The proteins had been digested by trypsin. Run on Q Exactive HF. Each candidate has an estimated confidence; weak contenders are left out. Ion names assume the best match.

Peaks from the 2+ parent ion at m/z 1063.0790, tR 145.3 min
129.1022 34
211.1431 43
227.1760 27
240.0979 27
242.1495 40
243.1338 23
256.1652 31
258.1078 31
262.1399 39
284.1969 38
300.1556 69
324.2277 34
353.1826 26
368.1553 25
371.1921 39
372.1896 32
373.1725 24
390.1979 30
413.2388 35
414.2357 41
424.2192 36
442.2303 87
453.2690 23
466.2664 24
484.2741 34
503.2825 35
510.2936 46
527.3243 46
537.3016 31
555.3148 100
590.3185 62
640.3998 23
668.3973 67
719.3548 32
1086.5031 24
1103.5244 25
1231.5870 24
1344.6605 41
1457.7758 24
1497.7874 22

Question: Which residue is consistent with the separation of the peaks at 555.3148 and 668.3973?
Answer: Observed 113.0825, residue mass 113.0841, matched to leucine or isoleucine (L/I).

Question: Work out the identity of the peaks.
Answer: y2 +DK (262.1399), y3 +Q (390.1979), y4 +L (503.2825), y5 +S (590.3185), y6 +E (719.3548), y9 +QQQ (1103.5244), y10 +Q (1231.5870), y11 +L (1344.6605), y12 +I (1457.7758), b3 +AAI (256.1652), b5 +EG (442.2303), b6 +L (555.3148), b7 +L (668.3973), y1-H2O (129.1022), y3-H2O (372.1896), y3-NH3 (373.1725), y9-NH3 (1086.5031), b5-H2O (424.2192), b6-H2O (537.3016), a5 (414.2357), a7 (640.3998), int. LL (227.1760), int. QE-H2O (240.0979), int. LQ (242.1495), int. IE (243.1338), int. QE (258.1078), int. GLL (284.1969), int. IEG (300.1556), int. AIEG (371.1921), int. IEGL (413.2388)

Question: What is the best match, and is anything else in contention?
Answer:
1. AAIEGLLILQQQQESLQDK - confident, 99%

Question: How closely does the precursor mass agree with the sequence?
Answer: The m/z should be 1063.0786 in theory, so the error is +0.4 ppm.

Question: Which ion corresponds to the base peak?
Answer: It is b6 at m/z 555.3148: the first 6 residues (AAIEGL), charge 1+.

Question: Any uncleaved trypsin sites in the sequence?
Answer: None were missed.